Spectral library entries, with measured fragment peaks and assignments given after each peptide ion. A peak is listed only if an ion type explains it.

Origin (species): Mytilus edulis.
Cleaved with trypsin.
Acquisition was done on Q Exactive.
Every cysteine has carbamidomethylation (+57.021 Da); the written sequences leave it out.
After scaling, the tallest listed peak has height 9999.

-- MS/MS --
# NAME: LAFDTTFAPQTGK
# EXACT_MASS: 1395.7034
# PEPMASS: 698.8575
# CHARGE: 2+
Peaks
120.080 | 5956 (immonium F)
129.102 | 579 (y1-H2O)
147.112 | 299 (y1)
157.133 | 2617 (a2)
185.128 | 2827 (b2)
191.117 | 933 (internal AF-CO)
204.133 | 589 (y2)
217.080 | 287 (internal DT)
219.112 | 561 (internal AF)
226.118 | 1102 (internal PQ)
235.106 | 490 (internal FD-CO)
263.102 | 1322 (internal FD)
287.172 | 612 (y3-H2O)
305.181 | 2485 (y3)
327.165 | 1038 (internal PQT)
334.139 | 660 (internal AFD)
346.139 | 626 (internal FDT-H2O)
364.148 | 456 (internal FDT)
384.186 | 290 (internal PQTG)
416.214 | 324 (y4-NH3)
433.238 | 349 (y4)
512.281 | 789 (y5-H2O)
530.291 | 9999 (y5)
583.315 | 323 (y6-H2O)
601.328 | 2905 (y6)
748.396 | 2252 (y7)
849.442 | 2110 (y8)
950.489 | 1878 (y9)
1065.515 | 1802 (y10)
1194.573 | 282 (y11-H2O)
1212.579 | 1050 (y11)
1283.610 | 361 (y12)
Assignment confidence: 99%

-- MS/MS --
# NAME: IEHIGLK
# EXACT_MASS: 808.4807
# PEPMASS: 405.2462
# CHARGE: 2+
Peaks
84.045 | 583 (immonium E-H2O)
84.081 | 2095 (immonium K-NH3)
86.096 | 9999 (immonium L/I)
102.055 | 448 (immonium E)
110.071 | 1957 (immonium H)
129.102 | 2196 (y1-H2O)
130.086 | 1244 (y1-NH3)
147.112 | 1548 (y1)
215.138 | 818 (a2)
223.155 | 438 (internal HI-CO)
251.149 | 395 (internal HI)
267.108 | 411 (internal EH)
284.183 | 534 (y5++)
317.217 | 716 (y3)
380.192 | 504 (b3)
430.300 | 652 (y4)
567.359 | 732 (y5)
696.401 | 760 (y6)
Assignment confidence: 98%

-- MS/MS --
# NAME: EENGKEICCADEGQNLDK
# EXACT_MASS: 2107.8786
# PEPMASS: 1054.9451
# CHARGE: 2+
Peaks
262.140 | 1701 (y2)
489.269 | 2055 (y4)
669.280 | 3952 (b6-H2O)
674.347 | 3038 (y6)
687.294 | 2776 (b6)
803.386 | 6814 (y7)
918.407 | 3479 (y8)
1045.944 | 2993 (parent-H2O++)
1149.489 | 6434 (y10)
1309.505 | 9999 (y11)
1422.602 | 2987 (y12)
1551.625 | 2835 (y13)
Assignment confidence: 99%